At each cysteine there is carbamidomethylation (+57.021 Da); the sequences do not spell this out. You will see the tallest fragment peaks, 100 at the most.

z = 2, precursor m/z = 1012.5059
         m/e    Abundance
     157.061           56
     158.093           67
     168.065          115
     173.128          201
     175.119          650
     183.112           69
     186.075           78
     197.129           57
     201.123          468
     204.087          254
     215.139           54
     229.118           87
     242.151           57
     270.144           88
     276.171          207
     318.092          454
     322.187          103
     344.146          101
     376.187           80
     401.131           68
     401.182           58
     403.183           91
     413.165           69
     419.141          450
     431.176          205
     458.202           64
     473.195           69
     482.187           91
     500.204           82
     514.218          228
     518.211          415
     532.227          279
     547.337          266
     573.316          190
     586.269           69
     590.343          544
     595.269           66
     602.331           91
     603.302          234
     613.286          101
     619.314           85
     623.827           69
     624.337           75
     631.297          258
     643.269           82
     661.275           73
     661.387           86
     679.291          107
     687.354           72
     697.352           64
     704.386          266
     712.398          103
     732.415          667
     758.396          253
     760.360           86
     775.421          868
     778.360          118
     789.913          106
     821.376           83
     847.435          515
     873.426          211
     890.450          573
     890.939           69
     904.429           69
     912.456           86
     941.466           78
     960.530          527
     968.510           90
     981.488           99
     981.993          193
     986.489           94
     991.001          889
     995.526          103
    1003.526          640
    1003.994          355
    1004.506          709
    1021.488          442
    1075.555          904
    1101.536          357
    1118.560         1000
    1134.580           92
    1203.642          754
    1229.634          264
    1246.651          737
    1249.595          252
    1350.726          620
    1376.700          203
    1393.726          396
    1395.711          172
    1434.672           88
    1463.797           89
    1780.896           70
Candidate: VTSDDLFKDIDANPK(carb)FR, probability 90%
PTMs: carbamylation on K15; Theoretical neutral mass: 2023.0011 Da; Intensity explained: 57%; Cleavages seen: 13 of 16; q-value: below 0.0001; Measured neutral mass: 2022.997 Da
Peak identities:
y1	175.119
y2	322.187
y4	590.343
y5	704.386
y6	775.421
y7	890.450
y8	1003.526
y9	1118.560
y10	1246.651
y10^2	623.827
y11	1393.726
y15^2	912.456
b2	201.123
b4	403.183
b5	518.211
b6	631.297
b7	778.360
b9	1021.488
b10	1134.580
b11	1249.595
b13	1434.672
y1-17	158.093
y4-17	573.316
y5-17	687.354
y6-17	758.396
y7-17	873.426
y9-17	1101.536
y10-17	1229.634
y11-17	1376.700
b2-18	183.112
b3-18	270.144
b5-18	500.204
b6-18	613.286
b7-18	760.360
a2	173.128
a6	603.302
parent-17^2	1003.994
int DL	229.118
int FK	276.171
int SDD	318.092
int DDL	344.146
int DLF	376.187
int TSDD	419.141
int SDDL	431.176

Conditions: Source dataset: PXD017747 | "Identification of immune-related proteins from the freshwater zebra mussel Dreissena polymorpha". The biological material was derived from Dreissena polymorpha. The peptides come from proteins digested with trypsin. The instrument used was Q Exactive HF.